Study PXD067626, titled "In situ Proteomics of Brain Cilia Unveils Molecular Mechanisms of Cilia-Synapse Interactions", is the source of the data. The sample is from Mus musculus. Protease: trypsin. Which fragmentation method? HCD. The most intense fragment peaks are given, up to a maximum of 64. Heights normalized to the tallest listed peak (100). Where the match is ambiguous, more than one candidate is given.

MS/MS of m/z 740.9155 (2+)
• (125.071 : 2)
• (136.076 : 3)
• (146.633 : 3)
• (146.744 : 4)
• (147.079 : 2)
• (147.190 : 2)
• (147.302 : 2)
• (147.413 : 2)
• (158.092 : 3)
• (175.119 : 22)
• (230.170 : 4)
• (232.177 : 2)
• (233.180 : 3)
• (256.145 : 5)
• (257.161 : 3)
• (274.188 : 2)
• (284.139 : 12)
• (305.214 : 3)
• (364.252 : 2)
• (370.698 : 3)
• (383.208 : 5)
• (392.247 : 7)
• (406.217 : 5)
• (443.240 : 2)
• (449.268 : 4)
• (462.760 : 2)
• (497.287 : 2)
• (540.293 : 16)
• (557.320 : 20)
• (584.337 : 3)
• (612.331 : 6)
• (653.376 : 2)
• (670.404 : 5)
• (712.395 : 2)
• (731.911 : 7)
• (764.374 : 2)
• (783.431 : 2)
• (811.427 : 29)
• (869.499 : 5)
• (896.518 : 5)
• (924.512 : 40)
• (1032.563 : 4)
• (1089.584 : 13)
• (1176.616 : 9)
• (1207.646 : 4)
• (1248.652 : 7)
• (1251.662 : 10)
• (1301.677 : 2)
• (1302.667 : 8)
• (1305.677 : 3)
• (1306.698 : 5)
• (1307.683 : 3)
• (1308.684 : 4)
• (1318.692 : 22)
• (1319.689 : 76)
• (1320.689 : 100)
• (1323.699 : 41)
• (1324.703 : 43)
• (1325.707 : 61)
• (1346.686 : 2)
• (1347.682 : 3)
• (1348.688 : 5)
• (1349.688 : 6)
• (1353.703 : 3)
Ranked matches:
1) (tmtpro)-SGYQALPWVR (near certain)
Molecular formula: C63[13C]7H106N16[15N]2O17; Measured neutral mass: 1479.816 Da
Labelled peaks: {"y1": 175.119, "y2": 274.188, "y4": 557.320, "y5": 670.404, "y7": 869.499, "y8": 1032.563, "y9": 1089.584, "b1": 392.247, "b2": 449.268, "b3": 612.331, "b5": 811.427, "b6": 924.512, "b8": 1207.646, "y1-17": 158.092, "y2-17": 257.161, "y3-17": 443.240, "y4-17": 540.293, "y5-17": 653.376, "a1": 364.252, "a3": 584.337, "a5": 783.431, "a6": 896.518, "precursor-18^2": 731.911, "internal PWV": 383.208, "imm(Y)": 136.076, "intact tag": 305.214}